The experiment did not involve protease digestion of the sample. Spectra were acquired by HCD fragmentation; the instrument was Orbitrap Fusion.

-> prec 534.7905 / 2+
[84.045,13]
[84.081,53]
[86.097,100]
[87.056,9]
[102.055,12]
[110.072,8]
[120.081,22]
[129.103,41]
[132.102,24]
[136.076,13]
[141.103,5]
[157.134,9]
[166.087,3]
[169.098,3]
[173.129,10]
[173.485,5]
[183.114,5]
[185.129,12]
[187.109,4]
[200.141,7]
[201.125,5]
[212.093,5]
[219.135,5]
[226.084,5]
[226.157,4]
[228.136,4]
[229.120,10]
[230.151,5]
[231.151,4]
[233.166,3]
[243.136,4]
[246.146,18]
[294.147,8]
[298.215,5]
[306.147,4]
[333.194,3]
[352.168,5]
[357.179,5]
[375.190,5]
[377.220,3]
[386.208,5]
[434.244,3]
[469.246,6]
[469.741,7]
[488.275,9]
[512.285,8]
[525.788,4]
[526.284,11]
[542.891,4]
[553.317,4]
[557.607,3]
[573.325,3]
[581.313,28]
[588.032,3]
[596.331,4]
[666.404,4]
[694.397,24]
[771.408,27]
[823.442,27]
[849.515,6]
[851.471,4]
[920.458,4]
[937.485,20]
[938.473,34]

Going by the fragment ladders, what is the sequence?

The precursor sits at m/z 534.7905 with charge 2+, so the neutral mass is 1067.566 Da.

y fragments, read from the C-terminus, starting with one water and one proton (19.018):
y1 132.102: +113.084 = L/I
y2 246.146: +114.044 = N
y3 375.190: +129.044 = E
y4 488.275: +113.085 = L/I
From the last y ion to the intact peptide (MH+): 580.30 = a stretch that the mass alone does not identify

b ions: N-terminus first, starting mass one proton (1.007):
b2 230.151: +229.144 = perhaps K + T (order unknown)
b3 377.220: +147.069 = F
b4 434.244: +57.024 = G
b5 581.313: +147.069 = F
b6 694.397: +113.084 = L/I
b7 823.442: +129.045 = E
b8 937.485: +114.043 = N
End of the b ladder to MH+ - H2O: 113.08 = L/I

So far the sequence reads <229.144>FGFLENL, with masses in place of the unread parts. L is written for L/I.

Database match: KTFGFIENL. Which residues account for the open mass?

- KT: calculated 229.143, observed 229.144
Peptide mass: 1067.565 Da (calculated).

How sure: 99%
Peak identities: imm. E-H2O 84.05, imm. K-NH3 84.08, imm. L/I 86.10, imm. N 87.06, imm. E 102.06, imm. F 120.08, y1+ 132.10, y2-H2O+ 228.14, y2-NH3+ 229.12, b2+ 230.15, internal IE 243.14, y2+ 246.15, internal TFG 306.15, internal FGF 352.17, y3-H2O+ 357.18, y3+ 375.19, b3+ 377.22, b4+ 434.24, b8++ 469.25, y4+ 488.28, p-H2O++ 525.79, p-NH3++ 526.28, a5+ 553.32, b5+ 581.31, a6+ 666.40, b6+ 694.40, b7+ 823.44, b8-NH3+ 920.46, b8+ 937.49